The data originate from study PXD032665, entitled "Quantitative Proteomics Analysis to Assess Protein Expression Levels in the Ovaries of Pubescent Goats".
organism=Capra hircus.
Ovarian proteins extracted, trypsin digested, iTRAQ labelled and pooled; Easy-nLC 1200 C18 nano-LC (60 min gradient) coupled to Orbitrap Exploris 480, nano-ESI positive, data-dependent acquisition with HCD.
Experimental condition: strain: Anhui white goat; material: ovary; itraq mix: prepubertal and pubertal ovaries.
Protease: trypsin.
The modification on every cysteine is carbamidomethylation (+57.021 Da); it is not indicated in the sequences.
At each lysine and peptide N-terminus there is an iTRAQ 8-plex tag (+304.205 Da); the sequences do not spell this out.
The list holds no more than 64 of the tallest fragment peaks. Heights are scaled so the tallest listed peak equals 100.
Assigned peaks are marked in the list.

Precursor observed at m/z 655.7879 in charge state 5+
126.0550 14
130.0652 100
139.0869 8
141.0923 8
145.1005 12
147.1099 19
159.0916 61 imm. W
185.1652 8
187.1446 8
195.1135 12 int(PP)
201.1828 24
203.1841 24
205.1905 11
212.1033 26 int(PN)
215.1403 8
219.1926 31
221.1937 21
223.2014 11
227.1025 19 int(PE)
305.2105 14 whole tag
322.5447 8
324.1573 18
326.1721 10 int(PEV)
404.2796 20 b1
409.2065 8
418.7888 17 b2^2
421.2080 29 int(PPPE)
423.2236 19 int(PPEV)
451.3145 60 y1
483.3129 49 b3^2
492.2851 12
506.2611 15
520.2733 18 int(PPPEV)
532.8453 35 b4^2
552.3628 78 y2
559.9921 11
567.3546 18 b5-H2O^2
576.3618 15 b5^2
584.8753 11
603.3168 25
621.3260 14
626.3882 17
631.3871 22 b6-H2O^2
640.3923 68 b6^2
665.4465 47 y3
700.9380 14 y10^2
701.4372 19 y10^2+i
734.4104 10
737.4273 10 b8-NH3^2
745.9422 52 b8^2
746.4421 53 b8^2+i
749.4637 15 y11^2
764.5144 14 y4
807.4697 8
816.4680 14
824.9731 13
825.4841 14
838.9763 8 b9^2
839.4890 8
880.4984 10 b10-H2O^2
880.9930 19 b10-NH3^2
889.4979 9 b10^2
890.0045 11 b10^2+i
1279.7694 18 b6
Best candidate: VKEVSQPNWTPPPEVTLVLTK [0.99]
Mods: only the fixed ones | Intensity explained: 63% | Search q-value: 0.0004 | Precursor neutral mass: 3273.903 Da | Order taken from the database: P7-N8, P12-L17